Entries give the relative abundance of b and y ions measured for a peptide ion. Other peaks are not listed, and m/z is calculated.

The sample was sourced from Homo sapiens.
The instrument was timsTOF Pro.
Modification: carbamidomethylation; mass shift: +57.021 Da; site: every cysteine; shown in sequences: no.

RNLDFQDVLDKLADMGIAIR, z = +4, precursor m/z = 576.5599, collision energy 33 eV
271.151 76 b2
288.203 36 y2
359.240 79 y3
472.324 39 y4
499.262 100 b4
529.346 36 y5
544.318 62 y10²⁺
646.331 37 b5
660.386 38 y6
707.908 58 y13²⁺
729.391 46 b12²⁺
764.910 38 b13²⁺
765.421 40 y14²⁺
774.389 31 b6
775.413 49 y7
822.423 55 b14²⁺
846.450 45 y8
889.416 14 b7
959.534 44 y9
960.498 29 y17²⁺
988.485 28 b8
1087.629 14 y10
1202.656 27 y11
1216.596 34 b10

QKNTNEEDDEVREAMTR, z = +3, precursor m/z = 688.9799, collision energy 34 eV
431.732 80 y7²⁺
478.244 13 y4
496.253 49 y8²⁺
553.767 40 y9²⁺
611.280 64 y10²⁺
675.801 52 y11²⁺
797.344 33 y13²⁺
844.380 38 b7
847.868 97 y14²⁺
904.889 100 y15²⁺
945.910 33 b16²⁺

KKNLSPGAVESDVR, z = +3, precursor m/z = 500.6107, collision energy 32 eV
238.627 5 y4²⁺
274.187 100 y2
476.246 57 y4
605.289 64 y5
613.822 43 b12²⁺
704.357 29 y6
725.430 38 b7
796.468 37 b8
832.416 32 y8
929.469 30 y9